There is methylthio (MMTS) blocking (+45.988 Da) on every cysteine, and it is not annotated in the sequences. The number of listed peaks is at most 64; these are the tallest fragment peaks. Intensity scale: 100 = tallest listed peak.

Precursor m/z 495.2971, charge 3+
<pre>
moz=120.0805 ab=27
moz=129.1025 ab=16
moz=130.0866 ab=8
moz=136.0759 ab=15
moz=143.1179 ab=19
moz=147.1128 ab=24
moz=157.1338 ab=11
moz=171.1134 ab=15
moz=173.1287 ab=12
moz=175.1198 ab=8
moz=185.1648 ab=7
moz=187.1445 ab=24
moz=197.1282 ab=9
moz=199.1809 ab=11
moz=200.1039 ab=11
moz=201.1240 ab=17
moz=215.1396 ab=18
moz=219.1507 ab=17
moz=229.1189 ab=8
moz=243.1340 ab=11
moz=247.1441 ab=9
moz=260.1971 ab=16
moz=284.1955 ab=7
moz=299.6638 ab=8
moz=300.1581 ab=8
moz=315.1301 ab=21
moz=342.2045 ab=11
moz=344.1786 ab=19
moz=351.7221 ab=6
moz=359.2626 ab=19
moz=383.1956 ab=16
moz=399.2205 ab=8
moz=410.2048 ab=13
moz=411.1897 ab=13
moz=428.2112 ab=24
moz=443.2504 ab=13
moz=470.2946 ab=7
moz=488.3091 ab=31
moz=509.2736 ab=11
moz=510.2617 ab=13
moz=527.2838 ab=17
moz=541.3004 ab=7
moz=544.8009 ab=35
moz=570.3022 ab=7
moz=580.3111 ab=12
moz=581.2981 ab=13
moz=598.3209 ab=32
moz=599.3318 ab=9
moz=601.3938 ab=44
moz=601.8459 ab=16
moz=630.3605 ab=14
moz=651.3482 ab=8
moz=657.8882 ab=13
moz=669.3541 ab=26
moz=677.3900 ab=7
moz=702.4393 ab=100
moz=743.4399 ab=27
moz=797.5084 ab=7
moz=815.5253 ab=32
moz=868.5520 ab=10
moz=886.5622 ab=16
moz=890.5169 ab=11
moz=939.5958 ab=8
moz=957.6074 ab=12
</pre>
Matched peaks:
y6 702.4393
y5 601.3938
b6 598.3209
y7 815.5253
y4 488.3091
b7 669.3541
y1 147.1128
int(LT-CO) 187.1445
b4 428.2112
b3 315.1301
y3 359.2626
int(VA-CO) 143.1179
int(LT) 215.1396
b5 527.2838
int(DI-CO) 201.1240
y8 886.5622
y1-H2O 129.1025
y2 260.1971
int(VA) 171.1134
b4-H2O 410.2048
b4-NH3 411.1897
b5-NH3 510.2617
b6-NH3 581.2981
int(TLEV) 443.2504
b6-H2O 580.3111
y9 957.6074
b5-H2O 509.2736
int(LEV) 342.2045
int(LE) 243.1340
b2 200.1039
y8-H2O 868.5520
int(LT-H2O) 197.1282
y1-NH3 130.0866
y9-H2O 939.5958
int(ADI) 300.1581
b7-H2O 651.3482
int(DI) 229.1189
y4-H2O 470.2946
int(IVA) 284.1955
y7-H2O 797.5084
y6^2 351.7221
Top candidate: QADIVAALTLEVLK (0.99)
Formula: C67H118N16O21
Precursor error: +2.5 ppm
Share of listed intensity explained: 70%
Cleavages seen: 12 of 13
Neutral mass: 1482.869 Da

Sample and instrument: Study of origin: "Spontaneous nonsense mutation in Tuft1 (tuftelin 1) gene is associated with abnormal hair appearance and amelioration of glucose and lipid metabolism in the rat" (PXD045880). The sample under study is from Rattus norvegicus. Experimental condition: strain: BXH6 recombinant inbred; material: liver; genotype: wild type. Enzyme used for proteolysis: trypsin. Which instrument and fragmentation? Orbitrap Exploris 480 and HCD.